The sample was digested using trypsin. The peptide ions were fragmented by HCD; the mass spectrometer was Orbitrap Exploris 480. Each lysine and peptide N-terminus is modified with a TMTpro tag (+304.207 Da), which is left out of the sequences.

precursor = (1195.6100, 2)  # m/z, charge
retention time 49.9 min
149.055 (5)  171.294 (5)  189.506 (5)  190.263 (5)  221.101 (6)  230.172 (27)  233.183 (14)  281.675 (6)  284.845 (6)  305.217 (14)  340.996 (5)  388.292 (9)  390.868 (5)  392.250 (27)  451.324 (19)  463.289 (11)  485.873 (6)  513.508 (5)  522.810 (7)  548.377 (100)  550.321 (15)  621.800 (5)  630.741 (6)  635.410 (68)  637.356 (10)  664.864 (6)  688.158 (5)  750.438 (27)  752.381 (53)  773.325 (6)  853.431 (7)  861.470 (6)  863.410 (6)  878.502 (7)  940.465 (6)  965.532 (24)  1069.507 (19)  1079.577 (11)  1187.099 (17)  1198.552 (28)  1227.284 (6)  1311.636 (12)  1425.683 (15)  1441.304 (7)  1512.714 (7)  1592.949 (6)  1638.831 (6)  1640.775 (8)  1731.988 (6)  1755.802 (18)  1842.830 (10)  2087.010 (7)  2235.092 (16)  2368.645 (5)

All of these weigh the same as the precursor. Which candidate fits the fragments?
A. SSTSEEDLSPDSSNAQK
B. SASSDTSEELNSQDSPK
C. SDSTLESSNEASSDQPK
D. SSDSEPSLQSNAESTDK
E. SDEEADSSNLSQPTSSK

B, namely SASSDTSEELNSQDSPK.

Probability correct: 99%
Peaks accounted for: 305.22 [cleaved tag], 392.25 [b1], 451.32 [y1], 463.29 [b2], 548.38 [y2], 550.32 [b3], 635.41 [y3], 637.36 [b4], 750.44 [y4], 752.38 [b5], 853.43 [b6], 861.47 [y5-NH3], 878.50 [y5], 940.47 [b7], 965.53 [y6], 1069.51 [b8], 1079.58 [y7], 1187.10 [prec-NH3++], 1198.55 [b9], 1311.64 [b10], 1425.68 [b11], 1512.71 [b12], 1638.83 [y12], 1640.78 [b13], 1755.80 [b14], 1842.83 [b15]